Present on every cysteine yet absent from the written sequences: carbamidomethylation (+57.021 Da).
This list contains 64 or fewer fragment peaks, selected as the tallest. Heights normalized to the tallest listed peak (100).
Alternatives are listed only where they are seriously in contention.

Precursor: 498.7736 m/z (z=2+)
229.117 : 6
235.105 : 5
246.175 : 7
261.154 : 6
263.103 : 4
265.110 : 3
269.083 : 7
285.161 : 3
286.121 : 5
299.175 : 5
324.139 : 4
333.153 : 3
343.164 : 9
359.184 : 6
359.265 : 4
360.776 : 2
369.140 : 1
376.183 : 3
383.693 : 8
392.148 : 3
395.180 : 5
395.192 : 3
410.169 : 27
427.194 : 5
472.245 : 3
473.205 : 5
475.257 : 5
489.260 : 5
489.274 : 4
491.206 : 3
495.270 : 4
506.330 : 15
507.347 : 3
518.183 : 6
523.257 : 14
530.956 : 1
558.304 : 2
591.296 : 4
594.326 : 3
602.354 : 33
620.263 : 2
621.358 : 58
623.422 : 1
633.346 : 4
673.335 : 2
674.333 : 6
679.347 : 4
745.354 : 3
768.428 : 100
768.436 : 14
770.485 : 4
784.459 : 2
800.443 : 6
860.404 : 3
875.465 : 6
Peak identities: 246.175 -> y2 +VK; 359.265 -> y3 +I; 506.330 -> y4 +F; 621.358 -> y5 +D; 768.428 -> y6 +F; 229.117 -> b2 +EV; 376.183 -> b3 +F; 491.206 -> b4 +D; 473.205 -> b4-18; 620.263 -> b5-18; 235.105 -> internal FD-28; 263.103 -> internal FD; 410.169 -> internal FDF
Peptide: EVFDFIVK, probability 99%
Mods: none
Formula: C49H73N9O13
Calculated mass: 995.5328 Da
Mass error: -0.1 ppm
Share of listed intensity explained: 52%
Backbone bonds with an ion: 5 of 7
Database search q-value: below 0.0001
Order taken from the database: E1-V2, V7-K8

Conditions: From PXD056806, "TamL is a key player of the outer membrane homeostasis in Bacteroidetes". The specimen is from Flavobacterium johnsoniae. Recorded for this sample: medium: CYE medium. The digestion used trypsin. Acquired on timsTOF Pro.